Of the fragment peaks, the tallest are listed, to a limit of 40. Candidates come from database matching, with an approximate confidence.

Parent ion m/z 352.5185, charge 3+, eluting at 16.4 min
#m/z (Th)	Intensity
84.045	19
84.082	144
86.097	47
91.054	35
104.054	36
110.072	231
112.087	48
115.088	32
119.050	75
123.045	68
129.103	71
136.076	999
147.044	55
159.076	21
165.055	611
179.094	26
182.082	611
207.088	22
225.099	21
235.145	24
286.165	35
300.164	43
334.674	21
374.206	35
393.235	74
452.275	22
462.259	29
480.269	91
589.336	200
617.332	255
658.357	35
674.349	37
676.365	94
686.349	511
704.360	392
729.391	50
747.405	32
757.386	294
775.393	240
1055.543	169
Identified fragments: immonium H at 110.072; immonium R-NH3 at 112.087; immonium Y at 136.076; internal SA at 159.076; y(1) at 182.082; internal HS-H2O at 207.088; internal HS at 225.099; b(5)-H2O^2 at 300.164; b(3) at 393.235; a(4) at 452.275; b(4)-H2O at 462.259; b(4) at 480.269; a(5) at 589.336; b(5) at 617.332; a(6) at 676.365; b(6)-H2O at 686.349; b(6) at 704.360; a(7) at 747.405; b(7)-H2O at 757.386; b(7) at 775.393; parent at 1055.543
Peptide: RVHSHSAVY
Confidence in the match: confident
Other possibilities: n/a
Calculated monoisotopic mass: 1054.5308 Da | Precursor error: +2.7 ppm | Explained intensity: 75% | Backbone bonds with an ion: 6 of 8 | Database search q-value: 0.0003 | Protein match: Serine palmitoyltransferase 3 (SPTLC3, Q9NUV7) | Organism: Homo sapiens | Observed mass: 1054.534 Da

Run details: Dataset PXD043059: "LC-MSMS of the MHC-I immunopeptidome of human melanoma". The sample under study is from Homo sapiens. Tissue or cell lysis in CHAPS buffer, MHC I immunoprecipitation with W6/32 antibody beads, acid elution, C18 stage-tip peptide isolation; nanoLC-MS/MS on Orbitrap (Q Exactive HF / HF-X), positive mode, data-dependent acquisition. Sample conditions: extract: MHC class I immunoprecipitated peptides. No protease step here; the peptides were measured undigested.